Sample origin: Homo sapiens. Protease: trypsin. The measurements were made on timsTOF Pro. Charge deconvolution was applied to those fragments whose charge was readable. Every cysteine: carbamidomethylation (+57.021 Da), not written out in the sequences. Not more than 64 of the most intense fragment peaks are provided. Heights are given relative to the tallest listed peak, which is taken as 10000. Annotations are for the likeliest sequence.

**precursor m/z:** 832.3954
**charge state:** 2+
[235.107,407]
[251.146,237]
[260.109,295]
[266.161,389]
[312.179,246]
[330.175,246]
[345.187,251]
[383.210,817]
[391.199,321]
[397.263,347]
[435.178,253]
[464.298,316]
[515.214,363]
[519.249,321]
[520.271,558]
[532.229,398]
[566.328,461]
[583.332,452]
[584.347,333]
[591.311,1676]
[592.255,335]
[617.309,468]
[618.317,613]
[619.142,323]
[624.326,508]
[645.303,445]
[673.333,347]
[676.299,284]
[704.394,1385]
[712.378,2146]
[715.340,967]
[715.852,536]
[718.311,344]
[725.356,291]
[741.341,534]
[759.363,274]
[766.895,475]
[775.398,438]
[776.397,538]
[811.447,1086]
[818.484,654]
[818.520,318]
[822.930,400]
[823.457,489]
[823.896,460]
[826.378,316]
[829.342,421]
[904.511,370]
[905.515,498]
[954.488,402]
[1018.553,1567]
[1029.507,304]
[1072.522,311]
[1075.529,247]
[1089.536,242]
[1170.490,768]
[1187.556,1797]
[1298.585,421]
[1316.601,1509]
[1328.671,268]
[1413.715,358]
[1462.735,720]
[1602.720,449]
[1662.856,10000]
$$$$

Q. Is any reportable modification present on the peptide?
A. No, there is none to report.

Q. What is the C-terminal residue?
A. Lysine, i.e. K.

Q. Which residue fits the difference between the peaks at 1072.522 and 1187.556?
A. The peaks are 115.034 apart, matching aspartate (D) with residue mass 115.027.

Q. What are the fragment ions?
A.
397.263 → y3+ +LHK
583.332 → y4+ +W
712.378 → y5+ +E
811.447 → y6+ +V
1072.522 → y8+ +TC
1187.556 → y9+ +D
1316.601 → y10+ +E
715.340 → y11++ +L
235.107 → b2+ +AY
592.255 → b5+ +LED
266.161 → y2-H2O+
1298.585 → y10-H2O+
330.175 → b3-H2O+

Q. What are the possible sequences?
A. AYLEDTCVEWLHK (confident, 99%)

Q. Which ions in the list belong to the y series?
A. y3, y4, y5, y6, y8, y9, y10 and y11.

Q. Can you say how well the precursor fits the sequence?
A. The error is +3.0 ppm relative to the theoretical m/z of 832.3929.